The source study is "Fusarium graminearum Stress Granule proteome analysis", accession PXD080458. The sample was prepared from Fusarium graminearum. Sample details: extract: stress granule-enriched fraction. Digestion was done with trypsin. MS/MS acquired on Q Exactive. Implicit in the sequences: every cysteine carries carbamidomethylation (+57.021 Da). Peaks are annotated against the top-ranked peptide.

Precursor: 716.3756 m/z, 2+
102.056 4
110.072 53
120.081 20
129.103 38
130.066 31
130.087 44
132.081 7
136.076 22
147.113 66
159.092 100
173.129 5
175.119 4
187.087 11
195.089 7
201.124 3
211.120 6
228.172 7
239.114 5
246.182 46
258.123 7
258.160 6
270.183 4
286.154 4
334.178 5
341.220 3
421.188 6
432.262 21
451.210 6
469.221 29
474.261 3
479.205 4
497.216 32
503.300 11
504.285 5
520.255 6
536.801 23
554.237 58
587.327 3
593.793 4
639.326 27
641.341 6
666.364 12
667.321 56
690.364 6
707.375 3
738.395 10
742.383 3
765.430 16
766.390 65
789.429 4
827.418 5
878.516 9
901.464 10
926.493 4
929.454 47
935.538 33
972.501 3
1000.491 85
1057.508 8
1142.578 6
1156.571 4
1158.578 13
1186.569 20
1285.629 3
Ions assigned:
147.113 → y(1)+ +K
246.182 → y(2)+ +V
432.262 → y(3)+ +W
503.300 → y(4)+ +A
666.364 → y(5)+ +Y
765.430 → y(6)+ +V
878.516 → y(7)+ +I
935.538 → y(8)+ +G
536.801 → y(9)++ +H
587.327 → y(10)++ +T
497.216 → b(4)+
554.237 → b(5)+ +G
667.321 → b(6)+ +I
766.390 → b(7)+ +V
929.454 → b(8)+ +Y
1000.491 → b(9)+ +A
1186.569 → b(10)+ +W
593.793 → b(10)++
1285.629 → b(11)+ +V
129.103 → y(1)-H2O+
130.087 → y(1)-NH3+
228.172 → y(2)-H2O+
479.205 → b(4)-H2O+
469.221 → a(4)+
639.326 → a(6)+
738.395 → a(7)+
901.464 → a(8)+
972.501 → a(9)+
1158.578 → a(10)+
707.375 → precursor-H2O++
195.089 → internal-HG
211.120 → internal-TH-CO
239.114 → internal-TH
258.123 → internal-AW
258.160 → internal-WV-CO
270.183 → internal-GIV
286.154 → internal-WV
334.178 → internal-VYA
421.188 → internal-YAW
520.255 → internal-VYAW
110.072 → immonium H
120.081 → immonium F
136.076 → immonium Y
159.092 → immonium W
Proposed sequence: (pyro)-QFTHGIVYAWVK (very strong, 99%)
Chemical formula: C71H98N16O16
Share of listed intensity explained: 89%
Cleavages seen: 10 of 11
Source protein: V-type proton ATPase subunit (FUG_LOCUS562326, A0A2H3H1T1)
Residues: 322-333
Species: Gibberella zeae
Residues whose order the peaks leave open: Q1-F2